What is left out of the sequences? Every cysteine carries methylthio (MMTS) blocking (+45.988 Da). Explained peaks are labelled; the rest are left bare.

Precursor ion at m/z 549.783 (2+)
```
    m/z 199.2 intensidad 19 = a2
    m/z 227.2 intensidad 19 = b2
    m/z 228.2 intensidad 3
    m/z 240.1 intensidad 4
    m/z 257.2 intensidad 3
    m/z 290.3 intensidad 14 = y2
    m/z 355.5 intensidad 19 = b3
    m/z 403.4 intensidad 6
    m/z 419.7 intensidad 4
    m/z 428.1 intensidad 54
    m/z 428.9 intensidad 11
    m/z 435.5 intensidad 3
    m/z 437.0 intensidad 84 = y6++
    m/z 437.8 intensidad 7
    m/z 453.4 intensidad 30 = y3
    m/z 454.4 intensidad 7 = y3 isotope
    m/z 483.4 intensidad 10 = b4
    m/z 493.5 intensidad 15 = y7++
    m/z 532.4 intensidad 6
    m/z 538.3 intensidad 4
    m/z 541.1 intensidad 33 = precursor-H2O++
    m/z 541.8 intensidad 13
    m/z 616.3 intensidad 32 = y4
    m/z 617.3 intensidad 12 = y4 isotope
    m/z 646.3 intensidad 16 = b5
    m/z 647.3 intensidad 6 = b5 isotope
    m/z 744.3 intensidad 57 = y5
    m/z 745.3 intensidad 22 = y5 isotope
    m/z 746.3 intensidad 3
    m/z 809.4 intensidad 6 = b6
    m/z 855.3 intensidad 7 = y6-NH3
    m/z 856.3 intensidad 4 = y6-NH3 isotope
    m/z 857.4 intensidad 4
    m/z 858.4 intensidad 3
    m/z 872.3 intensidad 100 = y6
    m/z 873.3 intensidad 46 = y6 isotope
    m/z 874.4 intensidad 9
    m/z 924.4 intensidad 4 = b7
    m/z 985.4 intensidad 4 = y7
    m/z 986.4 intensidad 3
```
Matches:
1. IIQQYYDR | 99%
Molecular formula: C50H75N13O15
Protein match: Troponin I (BEMITA_LOCUS4324, A0A9P0G3C0)
Position in protein: 101-108
Measured neutral mass: 1097.551 Da
Residues whose order the peaks leave open: none

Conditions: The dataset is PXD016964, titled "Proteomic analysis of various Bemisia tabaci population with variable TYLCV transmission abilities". This sample is of Bemisia tabaci origin. Recorded for this sample: material: whole adult insects; medium: cotton seedlings. Proteins were proteolysed with trypsin. Acquisition instrument: LTQ Orbitrap Velos. Fragment tolerance: 0.5 m/z.